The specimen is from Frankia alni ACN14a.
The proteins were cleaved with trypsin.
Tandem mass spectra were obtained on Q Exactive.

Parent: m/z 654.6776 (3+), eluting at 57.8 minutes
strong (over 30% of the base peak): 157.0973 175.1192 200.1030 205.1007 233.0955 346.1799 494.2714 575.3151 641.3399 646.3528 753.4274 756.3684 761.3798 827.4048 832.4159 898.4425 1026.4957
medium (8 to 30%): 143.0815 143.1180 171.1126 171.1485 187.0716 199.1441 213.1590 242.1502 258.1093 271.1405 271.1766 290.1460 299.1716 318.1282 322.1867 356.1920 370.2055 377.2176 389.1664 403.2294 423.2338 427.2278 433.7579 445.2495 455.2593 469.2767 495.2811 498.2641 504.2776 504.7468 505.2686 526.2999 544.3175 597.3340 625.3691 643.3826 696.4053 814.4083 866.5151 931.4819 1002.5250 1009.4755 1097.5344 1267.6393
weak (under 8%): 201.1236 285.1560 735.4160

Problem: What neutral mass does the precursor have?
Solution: M = (m/z − 1.00728) × 3 = 1961.011 Da.

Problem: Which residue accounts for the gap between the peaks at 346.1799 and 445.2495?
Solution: A residue mass of 99.0684, that of valine (V), matches the observed gap of 99.0696.

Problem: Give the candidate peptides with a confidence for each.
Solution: TMLVVVTTDAVADAATLDR
Confidence in the match: 99%

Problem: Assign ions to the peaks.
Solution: 175.1192 [y1+], 290.1460 [y2+], 403.2294 [y3+], 504.2776 [y4+], 575.3151 [y5+], 646.3528 [y6+], 761.3798 [y7+], 832.4159 [y8+], 931.4819 [y9+], 1002.5250 [y10+], 233.0955 [b2+], 346.1799 [b3+], 445.2495 [b4+], 544.3175 [b5+], 643.3826 [b6+], 814.4083 [y8-H2O+], 625.3691 [b6-H2O+], 205.1007 [a2+], 242.1502 [int. AVA], 258.1093 [int. ADA], 318.1282 [int. TTD], 389.1664 [int. TTDA]

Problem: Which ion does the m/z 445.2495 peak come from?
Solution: Peak m/z 445.2495 -> b4+: the first 4 residues (TMLV), charge 1+.